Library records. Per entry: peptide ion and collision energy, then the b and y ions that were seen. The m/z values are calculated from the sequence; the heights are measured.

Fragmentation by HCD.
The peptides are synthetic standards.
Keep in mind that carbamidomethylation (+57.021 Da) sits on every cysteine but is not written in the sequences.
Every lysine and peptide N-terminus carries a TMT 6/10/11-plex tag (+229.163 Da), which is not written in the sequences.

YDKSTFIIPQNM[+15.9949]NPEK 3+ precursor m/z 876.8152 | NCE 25
376.276=5 "y1",
489.250=2 "y6²⁺",
600.837=7 "b6²⁺",
601.805=73 "y8²⁺",
657.379=32 "b7²⁺",
713.921=100 "b8²⁺",
716.414=7 "y4",
762.447=2 "b9²⁺",
826.477=7 "b10²⁺",
863.449=2 "y5",
883.498=2 "b11²⁺",
957.016=5 "b12²⁺",
977.492=7 "y6",
1014.037=9 "b13²⁺",
1105.551=2 "y7",
1200.667=2 "b6",
1202.604=43 "y8",
1313.751=7 "b7",
1315.688=2 "y9",
1426.835=32 "b8"

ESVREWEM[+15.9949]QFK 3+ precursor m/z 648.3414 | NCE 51
351.211=37 "b4²⁺",
359.213=62 "b1",
376.276=71 "y1",
415.732=7 "b5²⁺",
446.245=100 "b2",
508.772=6 "b6²⁺",
523.344=38 "y2",
545.313=42 "b3",
573.293=10 "b7²⁺",
651.403=7 "y3"

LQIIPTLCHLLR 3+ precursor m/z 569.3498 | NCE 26
175.119=4 "y1",
269.677=3 "y4²⁺",
288.203=3 "y2",
343.254=2 "b1",
349.692=4 "y5²⁺",
401.287=4 "y3",
406.234=5 "y6²⁺",
456.758=2 "y7²⁺",
471.313=32 "b2",
505.284=69 "y8²⁺",
538.346=8 "y4",
561.826=3 "y9²⁺",
584.397=100 "b3",
653.381=2 "b9²⁺",
697.481=51 "b4",
698.377=16 "y5",
709.923=2 "b10²⁺",
766.465=3 "b11²⁺",
811.461=9 "y6",
895.581=4 "b6",
912.508=10 "y7",
1008.665=2 "b7",
1009.561=98 "y8",
1168.696=1 "b8"

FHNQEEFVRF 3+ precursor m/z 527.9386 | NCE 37
166.086=10 "y1",
257.652=36 "b2²⁺",
314.674=59 "b3²⁺",
322.187=18 "y2",
377.239=87 "b1",
378.703=23 "b4²⁺",
421.256=33 "y3",
443.224=13 "b5²⁺",
507.746=8 "b6²⁺",
514.298=100 "b2",
568.324=54 "y4",
628.340=34 "b3",
697.367=74 "y5",
756.399=3 "b4",
826.409=55 "y6",
954.468=17 "y7",
1068.511=7 "y8"

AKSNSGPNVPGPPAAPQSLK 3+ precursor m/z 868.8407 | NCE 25
376.276=2 "y1",
401.255=2 "y5²⁺",
569.345=18 "y9²⁺",
576.392=1 "y3",
597.856=1 "y10²⁺",
607.848=10 "b8²⁺",
646.382=68 "y11²⁺",
657.383=100 "b9²⁺",
695.916=3 "y12²⁺",
705.909=5 "b10²⁺",
734.420=14 "b11²⁺",
782.946=2 "b12²⁺",
801.503=20 "y5",
866.991=5 "b14²⁺",
872.540=3 "y6",
902.510=18 "b15²⁺",
1003.594=2 "b6",
1040.630=5 "y8",
1137.683=6 "y9",
1194.704=6 "y10",
1214.689=2 "b8",
1291.757=47 "y11",
1313.758=38 "b9",
1467.832=5 "b11"

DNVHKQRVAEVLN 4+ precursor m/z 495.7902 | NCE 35
133.061=8 "y1",
345.197=3 "b1",
446.267=2 "b7³⁺",
502.968=4 "b9³⁺",
545.988=100 "y12³⁺",
558.308=1 "b3",
579.005=38 "b11³⁺",
616.700=7 "b12³⁺",
818.470=7 "b10²⁺",
868.004=2 "b11²⁺"

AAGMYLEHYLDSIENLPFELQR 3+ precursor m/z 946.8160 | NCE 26
175.119=7 "y1",
303.178=7 "y2",
416.262=14 "y3",
545.304=7 "y4",
551.781=86 "b8²⁺",
633.313=79 "b9²⁺",
689.855=36 "b10²⁺",
723.370=7 "b5",
747.368=79 "b11²⁺",
789.425=100 "y6",
790.884=36 "b12²⁺",
836.454=7 "b6",
847.427=14 "b13²⁺",
902.509=14 "y7",
911.948=43 "b14²⁺",
937.476=14 "y15²⁺",
965.496=43 "b7",
968.969=43 "b15²⁺",
1016.552=29 "y8",
1025.511=79 "b16²⁺",
1102.555=7 "b8",
1145.595=50 "y9",
1147.572=14 "b18²⁺",
1258.679=14 "y10",
1345.711=29 "y11",
1460.738=21 "y12",
1573.822=21 "y13"

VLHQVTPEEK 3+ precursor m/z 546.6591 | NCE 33
290.194=7 "b3²⁺",
329.239=2 "b1",
354.224=100 "b4²⁺",
366.210=33 "y4²⁺",
376.276=9 "y1",
403.758=31 "b5²⁺",
416.734=9 "y5²⁺",
442.323=10 "b2",
454.282=16 "b6²⁺",
505.318=13 "y2",
579.382=29 "b3",
634.361=8 "y3",
707.440=7 "b4",
731.414=63 "y4",
806.509=5 "b5",
832.461=17 "y5",
907.556=4 "b6",
931.530=4 "y6"